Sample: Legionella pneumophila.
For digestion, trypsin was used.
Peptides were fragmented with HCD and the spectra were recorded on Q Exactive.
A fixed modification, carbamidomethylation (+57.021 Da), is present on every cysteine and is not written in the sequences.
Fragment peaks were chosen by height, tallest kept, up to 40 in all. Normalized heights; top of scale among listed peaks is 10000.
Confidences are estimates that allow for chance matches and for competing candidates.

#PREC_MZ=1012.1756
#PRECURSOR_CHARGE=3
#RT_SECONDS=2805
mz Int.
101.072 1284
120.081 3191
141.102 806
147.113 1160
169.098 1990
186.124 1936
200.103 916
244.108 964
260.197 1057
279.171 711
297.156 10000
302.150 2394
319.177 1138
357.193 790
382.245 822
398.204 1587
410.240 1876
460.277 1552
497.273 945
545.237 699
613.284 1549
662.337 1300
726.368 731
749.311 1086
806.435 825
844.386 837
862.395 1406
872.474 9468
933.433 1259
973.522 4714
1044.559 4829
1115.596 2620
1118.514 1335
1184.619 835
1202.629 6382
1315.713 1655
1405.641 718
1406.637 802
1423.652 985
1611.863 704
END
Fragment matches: 101.072 immonium Q | 120.081 immonium F | 141.102 internal-PA-CO | 147.113 y1 | 169.098 internal-PA | 200.103 b3 | 260.197 y2 | 297.156 internal-PAQ | 398.204 internal-TPAQ | 410.240 internal-PAQI | 460.277 y4 | 497.273 internal-PAQIS | 545.237 b6-H2O | 613.284 internal-PLSDAE | 662.337 y6 | 749.311 b8 | 806.435 y16^2 | 844.386 b9-H2O | 862.395 b9 | 872.474 y8 | 933.433 b10 | 973.522 y9 | 1044.559 y10 | 1115.596 y11 | 1118.514 b12 | 1184.619 y12-H2O | 1202.629 y12 | 1315.713 y13 | 1405.641 b15-H2O | 1406.637 b15-NH3 | 1423.652 b15 | 1611.863 y16
Possible identities:
1) AAGFTDADLANAGFTPAQISAATPLSDAEIK (prob. 0.99)
Molecular formula: C133H208N34O47; Calculated monoisotopic mass: 3033.4931 Da; Precursor error: +3.9 ppm; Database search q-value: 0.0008; Residues whose order the peaks leave open: A1-G3, F4-D8, N11-A12, G13-T15, P16-Q18, P24-L25, S26-D27, A28-E29